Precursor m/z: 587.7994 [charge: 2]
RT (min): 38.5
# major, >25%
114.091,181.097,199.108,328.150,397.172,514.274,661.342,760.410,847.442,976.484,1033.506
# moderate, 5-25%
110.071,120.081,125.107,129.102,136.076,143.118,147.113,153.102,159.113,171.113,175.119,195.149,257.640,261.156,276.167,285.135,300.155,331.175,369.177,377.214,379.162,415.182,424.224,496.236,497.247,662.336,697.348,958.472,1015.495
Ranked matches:
* (ac)-VGESVFHTTR (99%)
Mods: acetylation on the N-terminus
Neutral mass: 1173.584 Da
Order taken from the database: none
Interpreted peaks: y1 = 175.119 | y2 = 276.167 | y3 = 377.214 | y4 = 514.274 | y5 = 661.342 | y5^2 = 331.175 | y6 = 760.410 | y7 = 847.442 | y7^2 = 424.224 | y8 = 976.484 | y9 = 1033.506 | b2 = 199.108 | b3 = 328.150 | b4 = 415.182 | y4-17 = 497.247 | y8-18 = 958.472 | y9-18 = 1015.495 | b2-18 = 181.097 | b4-18 = 397.172 | b5-18 = 496.236 | a1 = 114.091 | a2 = 171.113 | a3 = 300.155 | int. FH = 285.135 | Imm-H = 110.071 | Imm-F = 120.081

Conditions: The sample was taken from Homo sapiens. Sample conditions: clinical group: histologically normal; time: adult; material: heart; extract: SDS-PAGE gel protein fractionation; method: gel fractionation, LTQ Orbitrap Elite; fraction: 20. The proteins had been digested by trypsin. Method used for fragmentation: HCD.